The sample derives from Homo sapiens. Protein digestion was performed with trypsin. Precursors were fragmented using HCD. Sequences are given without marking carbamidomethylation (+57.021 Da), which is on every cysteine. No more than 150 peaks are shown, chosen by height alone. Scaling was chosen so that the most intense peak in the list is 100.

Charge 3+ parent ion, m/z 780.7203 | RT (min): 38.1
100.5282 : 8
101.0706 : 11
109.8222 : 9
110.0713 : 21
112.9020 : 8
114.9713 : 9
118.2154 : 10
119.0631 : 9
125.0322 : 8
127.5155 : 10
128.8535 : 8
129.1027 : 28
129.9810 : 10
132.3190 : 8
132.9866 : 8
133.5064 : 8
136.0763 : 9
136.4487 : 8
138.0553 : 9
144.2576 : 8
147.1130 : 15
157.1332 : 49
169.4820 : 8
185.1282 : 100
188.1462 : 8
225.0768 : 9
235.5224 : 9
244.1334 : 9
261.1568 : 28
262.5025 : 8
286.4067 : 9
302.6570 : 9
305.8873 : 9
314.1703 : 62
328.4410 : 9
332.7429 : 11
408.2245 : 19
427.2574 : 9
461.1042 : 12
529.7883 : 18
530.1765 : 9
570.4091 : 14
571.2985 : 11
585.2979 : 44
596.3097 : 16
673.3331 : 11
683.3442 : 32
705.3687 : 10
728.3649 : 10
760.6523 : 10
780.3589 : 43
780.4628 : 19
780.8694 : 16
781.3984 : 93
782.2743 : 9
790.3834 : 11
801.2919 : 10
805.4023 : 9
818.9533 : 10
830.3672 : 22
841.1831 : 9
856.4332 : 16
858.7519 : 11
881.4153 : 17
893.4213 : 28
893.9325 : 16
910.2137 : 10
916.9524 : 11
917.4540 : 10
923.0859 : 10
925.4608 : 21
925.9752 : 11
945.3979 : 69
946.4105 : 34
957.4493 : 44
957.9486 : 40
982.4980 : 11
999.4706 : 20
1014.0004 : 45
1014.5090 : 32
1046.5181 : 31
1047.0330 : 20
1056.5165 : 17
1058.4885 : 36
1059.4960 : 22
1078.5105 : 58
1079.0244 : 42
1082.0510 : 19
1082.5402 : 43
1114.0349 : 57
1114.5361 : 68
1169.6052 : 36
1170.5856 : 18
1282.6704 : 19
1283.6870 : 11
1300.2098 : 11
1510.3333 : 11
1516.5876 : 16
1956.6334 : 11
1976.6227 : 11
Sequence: LAELQQRSDQLLDM(ox)SSTFNK
Confidence: confident, 99%
Alternatives: n/a
Mass error: -1.6 ppm | Intensity explained: 52% | Cleavages seen: 14 of 19 | Precursor neutral mass: 2339.139 Da | Order not fixed by the main ion series: Q6-Q10, S16-T17
Peak assignments:
* 101.07 = immonium Q
* 129.10 = y1-H2O
* 147.11 = y1
* 157.13 = a2
* 185.13 = b2
* 244.13 = y2-NH3
* 261.16 = y2
* 314.17 = b3
* 408.22 = y3
* 427.26 = b4
* 585.30 = b10++
* 596.31 = y5
* 683.34 = y6
* 830.37 = y7
* 893.42 = y15++
* 925.46 = y16-CH4SO++
* 945.40 = y8
* 957.45 = y16++
* 957.95 = y16++ iso1
* 1014.00 = y17++
* 1014.51 = y17++ iso1
* 1046.52 = y18-CH4SO++
* 1058.49 = y9
* 1059.50 = y9 iso1
* 1078.51 = y18++
* 1114.03 = y19++
* 1114.54 = y19++ iso1
* 1169.61 = b10
* 1170.59 = p++
* 1282.67 = b11